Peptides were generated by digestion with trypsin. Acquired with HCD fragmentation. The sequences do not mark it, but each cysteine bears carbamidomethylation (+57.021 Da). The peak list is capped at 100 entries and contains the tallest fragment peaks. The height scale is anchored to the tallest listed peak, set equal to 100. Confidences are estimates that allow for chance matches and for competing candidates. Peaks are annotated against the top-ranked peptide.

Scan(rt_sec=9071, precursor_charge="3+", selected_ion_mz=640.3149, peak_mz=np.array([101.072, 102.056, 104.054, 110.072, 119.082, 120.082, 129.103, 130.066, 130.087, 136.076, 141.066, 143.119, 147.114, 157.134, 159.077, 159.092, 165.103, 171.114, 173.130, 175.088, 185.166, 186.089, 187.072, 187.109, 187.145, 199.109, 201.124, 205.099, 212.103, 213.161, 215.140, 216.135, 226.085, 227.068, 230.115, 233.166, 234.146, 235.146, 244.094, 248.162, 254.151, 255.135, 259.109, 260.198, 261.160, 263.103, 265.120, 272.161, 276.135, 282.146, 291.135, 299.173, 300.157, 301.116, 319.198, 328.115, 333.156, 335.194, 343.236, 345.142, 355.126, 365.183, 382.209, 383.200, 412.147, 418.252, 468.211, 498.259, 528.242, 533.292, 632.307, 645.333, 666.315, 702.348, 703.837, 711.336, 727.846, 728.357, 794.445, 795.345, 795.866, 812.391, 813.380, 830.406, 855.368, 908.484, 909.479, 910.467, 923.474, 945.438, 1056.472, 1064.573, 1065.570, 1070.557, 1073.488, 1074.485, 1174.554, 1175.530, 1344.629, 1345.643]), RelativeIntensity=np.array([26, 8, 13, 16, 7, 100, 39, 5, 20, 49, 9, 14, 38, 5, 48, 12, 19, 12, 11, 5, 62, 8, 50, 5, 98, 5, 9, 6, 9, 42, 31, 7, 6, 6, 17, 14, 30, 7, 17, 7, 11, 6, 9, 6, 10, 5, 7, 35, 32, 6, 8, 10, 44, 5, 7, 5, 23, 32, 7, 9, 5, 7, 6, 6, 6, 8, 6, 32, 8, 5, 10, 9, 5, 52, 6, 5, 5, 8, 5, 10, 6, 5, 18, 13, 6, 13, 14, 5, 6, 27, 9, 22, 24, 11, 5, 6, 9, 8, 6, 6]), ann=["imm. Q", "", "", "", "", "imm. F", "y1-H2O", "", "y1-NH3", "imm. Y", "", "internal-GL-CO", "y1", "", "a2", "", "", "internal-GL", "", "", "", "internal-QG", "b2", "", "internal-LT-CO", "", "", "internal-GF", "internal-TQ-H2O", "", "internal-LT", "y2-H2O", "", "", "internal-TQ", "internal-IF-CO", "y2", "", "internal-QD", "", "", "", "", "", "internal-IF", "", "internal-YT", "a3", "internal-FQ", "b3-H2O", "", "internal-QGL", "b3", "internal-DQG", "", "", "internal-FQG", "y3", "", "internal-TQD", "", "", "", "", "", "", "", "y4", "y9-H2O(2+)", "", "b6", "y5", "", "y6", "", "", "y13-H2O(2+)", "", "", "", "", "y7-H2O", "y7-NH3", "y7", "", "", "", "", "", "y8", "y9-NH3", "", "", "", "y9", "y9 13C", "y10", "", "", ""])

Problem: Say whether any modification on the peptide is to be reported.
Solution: None to report.

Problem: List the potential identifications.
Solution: DAIFQGLTQDQGFYTSK - 99%

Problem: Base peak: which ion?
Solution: The m/z 120.082 peak is imm. F, meaning the immonium ion of phenylalanine.

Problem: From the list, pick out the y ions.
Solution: y1, y2, y3, y4, y5, y6, y7, y8, y9 and y10.